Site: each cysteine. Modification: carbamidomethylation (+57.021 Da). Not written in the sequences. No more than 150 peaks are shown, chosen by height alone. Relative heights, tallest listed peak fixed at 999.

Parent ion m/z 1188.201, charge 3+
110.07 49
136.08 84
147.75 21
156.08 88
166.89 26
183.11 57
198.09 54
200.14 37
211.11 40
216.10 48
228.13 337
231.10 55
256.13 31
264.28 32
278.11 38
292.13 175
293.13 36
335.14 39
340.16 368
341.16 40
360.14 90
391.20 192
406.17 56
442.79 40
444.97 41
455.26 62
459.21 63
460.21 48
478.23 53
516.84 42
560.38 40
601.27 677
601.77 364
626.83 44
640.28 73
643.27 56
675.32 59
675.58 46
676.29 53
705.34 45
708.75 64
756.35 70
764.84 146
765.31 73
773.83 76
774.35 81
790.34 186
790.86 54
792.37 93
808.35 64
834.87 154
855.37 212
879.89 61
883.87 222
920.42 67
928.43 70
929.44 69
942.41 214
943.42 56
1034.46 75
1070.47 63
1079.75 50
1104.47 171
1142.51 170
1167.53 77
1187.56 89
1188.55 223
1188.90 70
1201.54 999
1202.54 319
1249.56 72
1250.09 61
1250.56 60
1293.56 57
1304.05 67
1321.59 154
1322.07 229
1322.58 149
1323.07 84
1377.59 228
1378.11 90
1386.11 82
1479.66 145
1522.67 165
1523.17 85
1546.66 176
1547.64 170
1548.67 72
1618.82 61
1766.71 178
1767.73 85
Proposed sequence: LNYQSSVQGSSQSQSTLGYSSSSQQSSQYHPSH selected as M+1
Estimated probability: 0.70
Could also be: LNYQSSVQGSSQSQ[+0.9840]STLGYSSSSQQSSQYHPSH [0.10]; LNYQSSVQGSSQ[+0.9840]SQSTLGYSSSSQQSSQYHPSH [0.05]
Protein's organism: Homo sapiens; Neutral mass: 3561.581 Da (M+1 peak)
Assigned peaks, assuming the first:
- 110.07: immonium H
- 136.08: immonium Y
- 156.08: y1
- 200.14: a2
- 211.11: b2-NH3
- 228.13: b2
- 340.16: y3
- 341.16: y3 isotope
- 391.20: b3
- 406.17: int. NYQ
- 459.21: y4-H2O
- 640.28: y5
- 643.27: y11^2+
- 675.32: b6-H2O
- 676.29: b6-NH3
- 765.31: y14-NH3^2+
- 773.83: y14^2+
- 792.37: b7
- 855.37: y7
- 883.87: y16^2+
- 942.41: y8
- 943.42: y8 isotope
- 1034.46: y19^2+
- 1070.47: y9
- 1249.56: y23^2+
- 1321.59: y25^2+
- 1546.66: y14
- 1766.71: y16

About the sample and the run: The analysed material came from Homo sapiens. Which fragmentation method? HCD.